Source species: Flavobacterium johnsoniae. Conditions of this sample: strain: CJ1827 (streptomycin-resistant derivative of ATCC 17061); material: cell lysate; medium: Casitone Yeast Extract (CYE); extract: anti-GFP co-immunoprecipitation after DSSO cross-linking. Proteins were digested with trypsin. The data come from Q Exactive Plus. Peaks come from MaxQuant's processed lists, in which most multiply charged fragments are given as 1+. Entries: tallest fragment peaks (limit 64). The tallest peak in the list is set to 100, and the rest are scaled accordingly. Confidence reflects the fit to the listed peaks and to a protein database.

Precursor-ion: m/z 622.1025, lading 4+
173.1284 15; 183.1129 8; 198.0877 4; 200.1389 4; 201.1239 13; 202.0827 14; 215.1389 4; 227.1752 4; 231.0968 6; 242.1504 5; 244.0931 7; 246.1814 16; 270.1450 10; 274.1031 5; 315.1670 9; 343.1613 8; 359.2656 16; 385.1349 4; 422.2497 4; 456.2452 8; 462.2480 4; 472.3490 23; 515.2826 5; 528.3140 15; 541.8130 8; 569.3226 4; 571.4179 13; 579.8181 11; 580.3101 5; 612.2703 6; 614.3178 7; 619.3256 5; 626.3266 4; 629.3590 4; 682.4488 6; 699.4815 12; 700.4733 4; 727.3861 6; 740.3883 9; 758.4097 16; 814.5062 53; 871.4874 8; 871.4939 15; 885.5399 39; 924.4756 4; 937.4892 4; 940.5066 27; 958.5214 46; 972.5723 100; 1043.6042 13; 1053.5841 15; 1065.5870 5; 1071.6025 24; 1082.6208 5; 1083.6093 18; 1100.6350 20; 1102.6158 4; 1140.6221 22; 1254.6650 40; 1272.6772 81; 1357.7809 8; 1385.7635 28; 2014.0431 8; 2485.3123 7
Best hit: no reliable match
Precursor neutral mass: 2484.381 Da